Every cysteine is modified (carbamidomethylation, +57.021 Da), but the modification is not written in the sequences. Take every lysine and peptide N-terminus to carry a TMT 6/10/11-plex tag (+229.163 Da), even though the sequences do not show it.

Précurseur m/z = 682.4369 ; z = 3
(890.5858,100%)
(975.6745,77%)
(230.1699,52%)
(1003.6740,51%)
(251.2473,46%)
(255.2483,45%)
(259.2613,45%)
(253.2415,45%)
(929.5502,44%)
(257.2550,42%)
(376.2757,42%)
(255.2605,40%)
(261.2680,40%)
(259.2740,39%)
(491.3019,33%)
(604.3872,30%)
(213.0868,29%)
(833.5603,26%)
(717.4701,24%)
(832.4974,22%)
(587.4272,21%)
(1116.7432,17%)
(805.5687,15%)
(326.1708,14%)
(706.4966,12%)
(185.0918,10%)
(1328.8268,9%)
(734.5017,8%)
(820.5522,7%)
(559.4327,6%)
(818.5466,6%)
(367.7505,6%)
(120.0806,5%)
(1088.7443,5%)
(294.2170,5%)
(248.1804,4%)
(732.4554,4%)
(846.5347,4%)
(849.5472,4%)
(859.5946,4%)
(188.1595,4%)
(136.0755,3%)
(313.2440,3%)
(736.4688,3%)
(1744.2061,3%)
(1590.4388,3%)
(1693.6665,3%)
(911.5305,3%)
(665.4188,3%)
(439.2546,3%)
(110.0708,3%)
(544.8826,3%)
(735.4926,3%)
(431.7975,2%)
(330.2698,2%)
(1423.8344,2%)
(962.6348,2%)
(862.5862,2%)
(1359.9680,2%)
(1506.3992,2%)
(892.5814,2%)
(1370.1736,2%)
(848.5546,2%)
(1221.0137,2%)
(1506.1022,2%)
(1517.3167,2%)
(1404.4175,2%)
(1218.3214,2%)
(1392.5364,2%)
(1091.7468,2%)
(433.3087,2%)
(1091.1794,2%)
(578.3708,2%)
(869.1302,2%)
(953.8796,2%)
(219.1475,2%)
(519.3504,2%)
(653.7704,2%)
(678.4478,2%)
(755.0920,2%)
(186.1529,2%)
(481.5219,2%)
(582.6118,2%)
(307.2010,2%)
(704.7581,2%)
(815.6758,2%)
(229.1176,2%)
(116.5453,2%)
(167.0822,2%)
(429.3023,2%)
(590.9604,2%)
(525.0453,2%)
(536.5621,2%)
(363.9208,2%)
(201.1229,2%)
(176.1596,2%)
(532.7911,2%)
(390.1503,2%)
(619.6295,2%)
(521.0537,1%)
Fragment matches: immonium F 120.08, internal-PD-CO 185.09, internal-DL-CO 201.12, internal-PD 213.09, internal-DL 229.12, cleaved tag 230.17, b1²⁺ 294.22, internal-LPD 326.17, b2²⁺ 367.75, y1 376.28, internal-LLPD 439.25, y2 491.30, a1 559.43, b1 587.43, y3 604.39, a2 706.50, y4 717.47, b2 734.50, a3 805.57, y5 832.50, b3 833.56, a4 862.59, b4 890.59, y6-H2O 911.53, y6 929.55, a5 975.67, b5 1003.67, b6 1116.74, b8 1328.83
Peptide: KFVGLLPDLLDK (99%)
Error: -0.8 ppm
Share of listed intensity explained: 58%
Cleavages seen: 11 of 11
Precursor neutral mass: 2044.289 Da
Order not fixed by the main ion series: none

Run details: This sample is of Mytilus galloprovincialis origin. Sample details: material: oocytes; multiplexed conditions: seawater control, DMSO 1.5 M, ethylene glycol 1.5 M, each cryoprotectant with flash freezing or monitored slow freezing; fraction: 8. Digestion of the proteins employed trypsin. Spectra were acquired on LTQ Orbitrap Elite.